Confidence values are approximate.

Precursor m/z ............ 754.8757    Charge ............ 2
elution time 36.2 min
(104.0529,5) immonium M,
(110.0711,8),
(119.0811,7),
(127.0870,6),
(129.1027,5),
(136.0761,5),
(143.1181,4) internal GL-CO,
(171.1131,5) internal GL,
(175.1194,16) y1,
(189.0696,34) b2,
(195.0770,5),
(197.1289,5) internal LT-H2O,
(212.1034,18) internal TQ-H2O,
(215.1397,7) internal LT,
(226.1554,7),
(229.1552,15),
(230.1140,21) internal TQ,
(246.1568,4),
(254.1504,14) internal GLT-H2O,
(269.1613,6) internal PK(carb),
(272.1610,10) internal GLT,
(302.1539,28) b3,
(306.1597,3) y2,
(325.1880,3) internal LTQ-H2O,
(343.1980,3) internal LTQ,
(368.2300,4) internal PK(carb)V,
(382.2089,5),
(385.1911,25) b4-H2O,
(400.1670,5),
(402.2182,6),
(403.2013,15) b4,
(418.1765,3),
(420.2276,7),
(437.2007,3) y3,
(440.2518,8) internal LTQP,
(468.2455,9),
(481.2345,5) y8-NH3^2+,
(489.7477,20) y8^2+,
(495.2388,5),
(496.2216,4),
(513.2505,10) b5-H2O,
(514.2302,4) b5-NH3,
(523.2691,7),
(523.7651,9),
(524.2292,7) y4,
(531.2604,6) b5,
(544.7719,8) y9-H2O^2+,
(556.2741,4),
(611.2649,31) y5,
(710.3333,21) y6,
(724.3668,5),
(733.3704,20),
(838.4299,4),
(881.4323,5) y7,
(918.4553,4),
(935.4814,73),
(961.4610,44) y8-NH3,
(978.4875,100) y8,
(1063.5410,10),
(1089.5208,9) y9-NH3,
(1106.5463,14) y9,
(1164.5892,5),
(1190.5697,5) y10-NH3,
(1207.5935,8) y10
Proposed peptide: MGLTQPK(carb)VSSMMR (90%)
Monoisotopic mass: 1507.7309 Da; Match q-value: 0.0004; From protein: HTH cro/C1-type domain-containing protein (NITINOP_3005, A0A0S4KX63); Taxon: Candidatus Nitrospira

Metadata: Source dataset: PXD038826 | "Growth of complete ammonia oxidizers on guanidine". The sample is from Candidatus Nitrospira inopinata. The peptides come from proteins digested with trypsin. Acquisition: HCD on Q Exactive HF.